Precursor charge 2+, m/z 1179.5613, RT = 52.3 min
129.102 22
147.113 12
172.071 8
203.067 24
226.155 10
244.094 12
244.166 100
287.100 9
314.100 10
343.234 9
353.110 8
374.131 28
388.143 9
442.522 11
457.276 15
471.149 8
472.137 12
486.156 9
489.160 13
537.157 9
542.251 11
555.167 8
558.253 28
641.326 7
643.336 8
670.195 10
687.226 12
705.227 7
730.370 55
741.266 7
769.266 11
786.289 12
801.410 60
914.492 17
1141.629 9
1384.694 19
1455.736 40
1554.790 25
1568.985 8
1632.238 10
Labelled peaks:
147.11	y1 +K
244.17	y2 +P
343.23	y3 +V
457.28	y4 +N
730.37	y7 +GSE
801.41	y8 +A
914.49	y9 +I
1141.63	y11 +NI
1384.69	y13 +NE
1455.74	y14 +A
1554.79	y15 +V
203.07	b2 +DS
374.13	b4 +GN
489.16	b5 +D
705.23	b7 +ES
129.10	y1-18
226.16	y2-18
471.15	b5-18
472.14	b5-17
687.23	b7-18
786.29	b8-18
172.07	internal GN
244.09	internal NE
287.10	internal GND
388.14	internal GSEN
Potential peptides:
#1 DSGNDESVVANENIIAGSENVPK, very strong, 99%
Modified residues: none
Chemical formula: C96H156N28O41
Precursor mass error: +4.1 ppm
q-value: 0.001
Cleavage: one end was not made by the enzyme
Stretches of unproven order: D1-S2, G3-N4, E6-S7, N11-E12, N13-I14, G17-E19

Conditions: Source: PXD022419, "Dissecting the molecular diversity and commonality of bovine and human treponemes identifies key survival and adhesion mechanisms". Recorded for this sample: material: cell pellet. The digest was prepared with trypsin. Source instrument: Q Exactive.